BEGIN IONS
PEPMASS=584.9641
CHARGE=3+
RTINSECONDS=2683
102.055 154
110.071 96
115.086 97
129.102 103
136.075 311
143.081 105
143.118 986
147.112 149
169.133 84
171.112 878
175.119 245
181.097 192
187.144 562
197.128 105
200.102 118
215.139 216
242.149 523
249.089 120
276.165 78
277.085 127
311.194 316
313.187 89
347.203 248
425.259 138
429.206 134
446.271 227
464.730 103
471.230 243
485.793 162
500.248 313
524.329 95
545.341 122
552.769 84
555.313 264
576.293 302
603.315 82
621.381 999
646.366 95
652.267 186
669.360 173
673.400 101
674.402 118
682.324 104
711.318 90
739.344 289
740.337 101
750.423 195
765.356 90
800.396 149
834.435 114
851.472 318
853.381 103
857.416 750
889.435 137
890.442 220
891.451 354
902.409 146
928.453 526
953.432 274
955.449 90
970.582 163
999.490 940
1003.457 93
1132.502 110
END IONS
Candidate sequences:
- GREQPNGYTEPVLHR (99%)
Modified residues: none
Elemental formula: C75H117N25O24
Monoisotopic mass: 1751.8703 Da
Error: +0.1 ppm
Share of listed intensity explained: 25%
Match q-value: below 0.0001
Measured neutral mass: 1751.870 Da
Interpreted peaks:
mz,ion
102.055,E immonium
110.071,H immonium
136.075,Y immonium
175.119,y1
311.194,y5++
425.259,y3
471.230,b4
524.329,y4
621.381,y5
682.324,b6
739.344,b7
750.423,y6
851.472,y7
902.409,b8
1003.457,b9
1132.502,b10
Probably mixed in: M[+15.9949]EGC[+57.0215]QVVATR [z=2] - y2 276.165, b2 277.085, y3 347.203, y4 446.271, y5 545.341, y6 673.400, y8 890.442

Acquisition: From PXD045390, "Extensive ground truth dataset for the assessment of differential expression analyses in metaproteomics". The protease used was trypsin. The mass spectrometer used was Orbitrap Exploris 480, with HCD as the fragmentation method.